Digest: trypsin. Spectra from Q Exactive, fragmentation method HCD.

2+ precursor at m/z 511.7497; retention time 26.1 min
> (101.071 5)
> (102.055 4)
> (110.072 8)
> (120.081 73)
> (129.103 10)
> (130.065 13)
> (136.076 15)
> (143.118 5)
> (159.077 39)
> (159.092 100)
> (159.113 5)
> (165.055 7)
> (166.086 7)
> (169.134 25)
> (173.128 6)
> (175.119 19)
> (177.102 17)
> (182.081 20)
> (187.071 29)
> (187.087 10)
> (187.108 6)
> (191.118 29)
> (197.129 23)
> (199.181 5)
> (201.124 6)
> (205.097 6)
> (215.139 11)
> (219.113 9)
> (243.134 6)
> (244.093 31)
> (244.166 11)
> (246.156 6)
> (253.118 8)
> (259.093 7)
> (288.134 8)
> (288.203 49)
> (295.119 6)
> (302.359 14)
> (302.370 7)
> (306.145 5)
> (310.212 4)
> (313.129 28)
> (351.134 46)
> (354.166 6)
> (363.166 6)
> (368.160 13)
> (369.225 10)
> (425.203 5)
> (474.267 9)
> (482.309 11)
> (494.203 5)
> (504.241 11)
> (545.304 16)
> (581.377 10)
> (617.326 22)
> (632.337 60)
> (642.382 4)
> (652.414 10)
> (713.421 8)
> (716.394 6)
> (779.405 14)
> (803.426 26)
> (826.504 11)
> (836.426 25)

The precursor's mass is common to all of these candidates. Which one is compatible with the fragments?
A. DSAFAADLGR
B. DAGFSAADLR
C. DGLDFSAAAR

Final answer: B, DAGFSAADLR.

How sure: secure
Interpreted peaks: 120.081 F immonium | 159.077 a_2 | 175.119 y_1 | 187.071 b_2 | 244.093 b_3 | 288.134 FSA-H2O internal | 288.203 y_2 | 306.145 FSA internal | 363.166 AGFS internal | 474.267 y_4 | 545.304 y_5 | 632.337 y_6 | 779.405 y_7 | 836.426 y_8